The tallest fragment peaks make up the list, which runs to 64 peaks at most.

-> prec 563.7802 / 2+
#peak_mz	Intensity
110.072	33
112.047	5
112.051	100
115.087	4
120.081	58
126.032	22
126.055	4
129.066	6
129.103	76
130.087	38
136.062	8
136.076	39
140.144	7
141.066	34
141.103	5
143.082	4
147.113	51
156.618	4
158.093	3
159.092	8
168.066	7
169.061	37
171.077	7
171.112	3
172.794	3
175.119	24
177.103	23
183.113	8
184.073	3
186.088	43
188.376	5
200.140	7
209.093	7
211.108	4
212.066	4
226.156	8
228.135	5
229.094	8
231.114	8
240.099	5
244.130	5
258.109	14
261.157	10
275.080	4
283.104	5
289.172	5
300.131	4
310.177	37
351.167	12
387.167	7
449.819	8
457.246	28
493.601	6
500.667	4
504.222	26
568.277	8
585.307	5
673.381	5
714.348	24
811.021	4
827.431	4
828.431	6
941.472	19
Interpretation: ANNLEQFYK
P(correct): 99%
Could also be: nothing close
Chemical formula: C51H75N13O16 | Calculated mass: 1125.5455 Da | Mass error: +0.3 ppm | Intensity explained: 53% | Backbone bonds with an ion: 7 of 8 | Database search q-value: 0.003
Interpreted peaks: y1 at 147.113, y2 at 310.177, y3 at 457.246, y4 at 585.307, y5 at 714.348, y6 at 827.431, y7 at 941.472, b2 at 186.088, b3 at 300.131, y1-H2O at 129.103, y1-NH3 at 130.087, y4-NH3 at 568.277, b2-NH3 at 169.061, b3-NH3 at 283.104, a2 at 158.093, int. NL-CO at 200.140, int. NL at 228.135, int. NN at 229.094, int. EQ-H2O at 240.099, int. EQ at 258.109, Imm-F at 120.081, Imm-Y at 136.076

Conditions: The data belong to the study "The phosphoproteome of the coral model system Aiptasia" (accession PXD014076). The material is from Exaiptasia diaphana. Sample conditions: material: whole anemones; extract: TiO2 phosphopeptide enrichment after high pH fractionation. enzyme=trypsin. These are deconvoluted peaks, so an ion of higher charge, the precursor included, can appear at its 1+ m/z.